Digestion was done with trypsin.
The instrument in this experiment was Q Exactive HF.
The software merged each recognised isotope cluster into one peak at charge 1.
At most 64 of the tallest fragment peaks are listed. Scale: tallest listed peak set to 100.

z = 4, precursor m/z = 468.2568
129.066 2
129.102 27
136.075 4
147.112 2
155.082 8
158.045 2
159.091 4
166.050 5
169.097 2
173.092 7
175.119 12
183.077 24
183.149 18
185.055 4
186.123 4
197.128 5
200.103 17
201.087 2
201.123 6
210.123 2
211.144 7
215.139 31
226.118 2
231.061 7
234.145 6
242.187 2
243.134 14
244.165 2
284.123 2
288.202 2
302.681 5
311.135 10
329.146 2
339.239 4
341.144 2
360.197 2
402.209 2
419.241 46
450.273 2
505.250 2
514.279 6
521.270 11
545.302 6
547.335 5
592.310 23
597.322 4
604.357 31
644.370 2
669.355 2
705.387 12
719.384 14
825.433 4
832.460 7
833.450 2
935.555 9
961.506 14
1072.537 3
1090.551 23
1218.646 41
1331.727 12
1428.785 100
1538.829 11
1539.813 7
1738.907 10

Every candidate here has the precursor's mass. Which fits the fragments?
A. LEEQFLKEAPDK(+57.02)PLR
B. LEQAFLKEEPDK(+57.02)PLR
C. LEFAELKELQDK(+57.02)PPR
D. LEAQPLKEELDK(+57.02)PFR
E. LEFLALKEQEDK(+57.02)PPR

D; LEAQPLKEELDK(+57.02)PFR. Counting the matched b and y ions gives 3 for A, 4 for B, 4 for C, 14 for D and 4 for E.

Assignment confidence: 0.90
Peaks accounted for: 173.092 (internal-EA-CO); 175.119 (y(1)); 183.077 (internal-EA-H2O); 183.149 (internal-PL-CO); 200.103 (internal-AQ); 201.087 (internal-EA); 210.123 (y(3)++); 211.144 (internal-PL); 215.139 (a(2)); 226.118 (internal-QP); 242.187 (internal-LK); 243.134 (b(2)); 302.681 (y(4)++); 311.135 (internal-EAQ-H2O); 329.146 (internal-EAQ); 339.239 (internal-PLK); 360.197 (y(5)++); 402.209 (y(3)-NH3); 419.241 (y(3)); 521.270 (b(5)-H2O); 597.322 (internal-PLKEE); 604.357 (y(4)); 719.384 (y(5)); 832.460 (y(6)); 961.506 (y(7)); 1072.537 (y(8)-H2O); 1090.551 (y(8)); 1218.646 (y(9)); 1331.727 (y(10)); 1428.785 (y(11)); 1538.829 (y(12)-H2O); 1539.813 (y(12)-NH3); 1738.907 (y(14)-H2O)